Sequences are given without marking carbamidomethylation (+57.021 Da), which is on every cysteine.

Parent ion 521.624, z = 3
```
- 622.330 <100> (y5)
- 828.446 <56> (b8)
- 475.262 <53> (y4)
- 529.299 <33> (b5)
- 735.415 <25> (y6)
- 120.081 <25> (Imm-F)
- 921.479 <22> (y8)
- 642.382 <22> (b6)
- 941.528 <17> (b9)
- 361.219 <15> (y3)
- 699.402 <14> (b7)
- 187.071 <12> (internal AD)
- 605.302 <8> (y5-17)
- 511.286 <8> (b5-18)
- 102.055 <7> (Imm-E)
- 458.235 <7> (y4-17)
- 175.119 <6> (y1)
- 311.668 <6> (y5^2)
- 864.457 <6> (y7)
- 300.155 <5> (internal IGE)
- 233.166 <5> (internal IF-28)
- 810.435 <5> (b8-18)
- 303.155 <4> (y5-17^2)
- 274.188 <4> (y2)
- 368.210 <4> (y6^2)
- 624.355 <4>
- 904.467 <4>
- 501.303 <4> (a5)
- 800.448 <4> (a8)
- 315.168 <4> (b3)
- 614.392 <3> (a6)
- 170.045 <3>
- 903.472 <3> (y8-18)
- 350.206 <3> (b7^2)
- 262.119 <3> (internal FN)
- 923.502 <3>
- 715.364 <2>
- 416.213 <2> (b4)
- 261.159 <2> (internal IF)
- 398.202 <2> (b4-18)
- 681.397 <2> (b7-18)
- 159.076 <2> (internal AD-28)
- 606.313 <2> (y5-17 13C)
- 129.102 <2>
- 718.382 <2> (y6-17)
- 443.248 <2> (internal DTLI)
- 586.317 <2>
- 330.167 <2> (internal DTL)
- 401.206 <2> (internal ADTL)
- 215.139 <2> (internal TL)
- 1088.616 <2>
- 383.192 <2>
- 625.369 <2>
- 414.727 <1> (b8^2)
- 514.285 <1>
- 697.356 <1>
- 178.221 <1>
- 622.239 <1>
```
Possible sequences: {"KADTLIGEIFNSVR": "99%"}
Mods: none; Monoisotopic mass: 1561.8464 Da; Backbone bonds with an ion: 11 of 13; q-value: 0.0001; Observed mass: 1561.850 Da

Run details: Note that the data were acquired on Orbitrap Fusion ETD with HCD fragmentation. These are synthetic peptides, not a digest.